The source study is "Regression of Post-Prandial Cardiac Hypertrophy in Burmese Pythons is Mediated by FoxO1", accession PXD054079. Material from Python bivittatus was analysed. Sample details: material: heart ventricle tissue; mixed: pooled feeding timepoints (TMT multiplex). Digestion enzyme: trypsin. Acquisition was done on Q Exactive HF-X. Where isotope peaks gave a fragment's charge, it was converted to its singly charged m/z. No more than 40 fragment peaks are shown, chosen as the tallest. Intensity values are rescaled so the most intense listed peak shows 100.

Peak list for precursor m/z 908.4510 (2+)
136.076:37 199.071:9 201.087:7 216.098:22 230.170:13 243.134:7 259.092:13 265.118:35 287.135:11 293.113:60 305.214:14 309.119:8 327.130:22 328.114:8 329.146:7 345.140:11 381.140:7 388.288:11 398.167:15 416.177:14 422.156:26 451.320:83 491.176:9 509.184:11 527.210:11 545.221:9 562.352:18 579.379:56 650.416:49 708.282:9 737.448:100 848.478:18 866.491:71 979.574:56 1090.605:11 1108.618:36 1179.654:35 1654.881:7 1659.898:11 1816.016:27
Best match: YEESQAELESAQK(tmtpro)
Reliability: 0.99
PTMs: a TMTpro tag on K13
Calculated monoisotopic mass: 1814.8859 Da
Precursor mass error: +0.9 ppm
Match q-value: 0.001
Protein match: Myosin heavy chain, cardiac muscle isoform isoform X3 (LOC103050634, A0A9F2QWV4)
Organism: Python bivittatus
Fragment ions: 136.076 = imm(Y), 201.087 = AE internal, 216.098 = SQ internal, 243.134 = EL internal, 259.092 = EE internal, 265.118 = a2, 287.135 = SQA internal, 293.113 = b2, 305.214 = intact tag, 327.130 = ESQ-H2O internal, 329.146 = QAE internal, 345.140 = ESQ internal, 416.177 = ESQA internal, 422.156 = b3, 451.320 = y1, 491.176 = b4-H2O, 509.184 = b4, 562.352 = y2-NH3, 579.379 = y2, 650.416 = y3, 708.282 = b6, 737.448 = y4, 848.478 = y5-H2O, 866.491 = y5, 979.574 = y6, 1090.605 = y7-H2O, 1108.618 = y7, 1179.654 = y8